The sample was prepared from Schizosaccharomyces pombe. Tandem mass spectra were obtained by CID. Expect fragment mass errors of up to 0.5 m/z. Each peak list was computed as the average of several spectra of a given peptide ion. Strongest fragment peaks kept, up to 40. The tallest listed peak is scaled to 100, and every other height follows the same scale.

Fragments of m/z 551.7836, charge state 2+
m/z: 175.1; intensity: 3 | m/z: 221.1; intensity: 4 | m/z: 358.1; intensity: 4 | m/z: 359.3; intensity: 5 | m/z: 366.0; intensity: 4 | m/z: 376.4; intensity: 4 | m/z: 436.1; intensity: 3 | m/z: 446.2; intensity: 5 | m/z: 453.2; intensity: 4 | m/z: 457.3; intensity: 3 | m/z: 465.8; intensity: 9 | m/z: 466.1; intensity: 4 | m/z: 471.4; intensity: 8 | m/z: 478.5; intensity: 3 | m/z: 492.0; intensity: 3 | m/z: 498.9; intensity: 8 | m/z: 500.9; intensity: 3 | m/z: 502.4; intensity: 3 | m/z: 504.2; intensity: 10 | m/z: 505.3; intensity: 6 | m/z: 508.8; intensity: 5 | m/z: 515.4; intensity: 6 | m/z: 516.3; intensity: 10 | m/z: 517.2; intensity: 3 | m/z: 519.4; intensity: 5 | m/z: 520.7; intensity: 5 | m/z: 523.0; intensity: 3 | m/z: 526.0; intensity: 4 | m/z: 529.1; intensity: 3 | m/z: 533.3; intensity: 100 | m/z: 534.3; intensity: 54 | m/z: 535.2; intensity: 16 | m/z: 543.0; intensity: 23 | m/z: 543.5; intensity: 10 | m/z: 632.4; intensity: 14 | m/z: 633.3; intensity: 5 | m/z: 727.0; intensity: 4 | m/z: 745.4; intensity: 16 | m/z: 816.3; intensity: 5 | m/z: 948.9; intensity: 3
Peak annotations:
y1 +R: 175.1
y4 +QSN: 504.2
y5 +Q: 632.4
y6 +I: 745.4
y7 +A: 816.3
y8(2+) +N: 465.8
b5: 471.4
y3-17: 359.3
b5-18: 453.2
p-18(2+): 543.0
y5 13C: 633.3
ID: TANAIQQSNR
Conf.: near certain, 99%
Molecular formula: C43H75N17O17 | Cleavages seen: 6 of 9 | Protein: NAD reductase coq12 (coq12, Q9UTQ4) | Location: 94-103 | Taxon: Schizosaccharomyces pombe